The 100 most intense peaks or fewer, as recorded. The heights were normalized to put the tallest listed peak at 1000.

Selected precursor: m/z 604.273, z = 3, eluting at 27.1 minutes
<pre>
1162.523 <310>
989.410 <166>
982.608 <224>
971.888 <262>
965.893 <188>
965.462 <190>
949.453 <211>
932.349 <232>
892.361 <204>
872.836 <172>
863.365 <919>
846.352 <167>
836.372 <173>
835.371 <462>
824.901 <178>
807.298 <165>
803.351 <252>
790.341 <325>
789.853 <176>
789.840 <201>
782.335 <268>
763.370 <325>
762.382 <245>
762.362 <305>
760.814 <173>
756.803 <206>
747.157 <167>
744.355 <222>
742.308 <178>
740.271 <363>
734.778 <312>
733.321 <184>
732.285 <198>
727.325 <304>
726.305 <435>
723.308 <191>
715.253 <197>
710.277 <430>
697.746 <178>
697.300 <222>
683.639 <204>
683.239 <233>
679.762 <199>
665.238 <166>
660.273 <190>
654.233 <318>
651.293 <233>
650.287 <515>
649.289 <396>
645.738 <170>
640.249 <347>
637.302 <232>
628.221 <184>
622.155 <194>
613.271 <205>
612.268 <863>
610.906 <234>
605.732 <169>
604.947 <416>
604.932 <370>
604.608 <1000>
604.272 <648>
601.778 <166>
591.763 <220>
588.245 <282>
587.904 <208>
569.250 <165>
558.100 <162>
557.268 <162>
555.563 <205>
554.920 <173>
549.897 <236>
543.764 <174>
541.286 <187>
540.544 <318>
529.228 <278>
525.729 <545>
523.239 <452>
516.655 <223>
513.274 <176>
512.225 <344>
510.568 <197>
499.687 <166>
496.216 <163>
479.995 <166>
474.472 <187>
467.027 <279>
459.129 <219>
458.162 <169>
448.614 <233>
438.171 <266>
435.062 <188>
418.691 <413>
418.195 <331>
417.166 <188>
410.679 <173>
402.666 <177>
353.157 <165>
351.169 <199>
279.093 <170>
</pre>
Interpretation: AGDRPDNHWLHYDSK
Confidence: 0.90
Backbone bonds with an ion: 6 of 14 | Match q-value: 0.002 | Precursor neutral mass: 1809.797 Da | Cleavage: one end was not made by the enzyme
Labelled peaks: [(604.608, "parent+++ isotope"), (863.365, "b8"), (612.268, "b6"), (604.272, "parent+++"), (650.287, "b11++"), (835.371, "a8"), (726.305, "b7"), (604.947, "parent+++ 2nd isotope"), (649.289, "y5"), (512.225, "y4"), (1162.523, "b10"), (762.382, "y6"), (697.300, "y11-H2O++"), (744.355, "y6-H2O"), (591.763, "y9-NH3++"), (613.271, "b6 isotope"), (723.308, "b12-NH3++"), (836.372, "a8 isotope"), (846.352, "b8-NH3")]

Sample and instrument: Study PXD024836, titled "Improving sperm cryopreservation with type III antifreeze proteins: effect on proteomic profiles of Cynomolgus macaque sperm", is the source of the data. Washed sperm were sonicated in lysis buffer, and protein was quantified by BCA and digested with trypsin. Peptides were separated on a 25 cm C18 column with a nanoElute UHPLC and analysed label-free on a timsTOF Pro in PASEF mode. Sample conditions: organism: Macaca fascicularis; material: sperm. Proteins were cut into peptides with trypsin. These spectra were measured on timsTOF Pro.